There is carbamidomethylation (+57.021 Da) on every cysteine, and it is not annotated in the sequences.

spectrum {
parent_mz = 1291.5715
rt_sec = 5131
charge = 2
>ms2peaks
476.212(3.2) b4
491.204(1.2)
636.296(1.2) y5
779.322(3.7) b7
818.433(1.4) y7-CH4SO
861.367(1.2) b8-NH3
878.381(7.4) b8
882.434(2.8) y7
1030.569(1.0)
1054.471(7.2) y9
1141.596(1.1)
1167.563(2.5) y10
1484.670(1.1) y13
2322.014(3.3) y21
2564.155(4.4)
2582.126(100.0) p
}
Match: IM(ox)QSSSEVGYDAMLGDFVNM(ox)VEK
Assignment confidence: 90%
Next best: -
PTMs: oxidation on M2 and oxidation on M20
Molecular formula: C109H172N26O40S3
Calculated mass: 2581.1386 Da
Error: -3.9 ppm
Share of listed intensity explained: 95%
Backbone bonds with an ion: 9 of 22
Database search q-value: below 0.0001
From protein: 60 kDa heat shock protein, mitochondrial (HSPD1, P31081)
Neutral mass: 2581.128 Da
Order taken from the database: I1-M2, Q3-S4, S5-E7, G9-Y10, D11-M13, G15-D16, F17-V18, N19-K23

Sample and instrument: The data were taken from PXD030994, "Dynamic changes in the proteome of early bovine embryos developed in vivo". The sample analysed here came from Bos taurus. Embryo pools lysed, reduced, alkylated and Trypsin/LysC digested with PreOmics iST kit; one embryo-equivalent (~300 ng) on Aurora C18 nanoLC column, 120 min gradient, timsTOF Pro DDA-PASEF; spectral counting quantification. Sample details: strain: Holstein (donor dams); material: pooled embryos; setting: developed in vivo; time: blastocyst. For digestion, trypsin was used. MS/MS acquired on timsTOF Pro.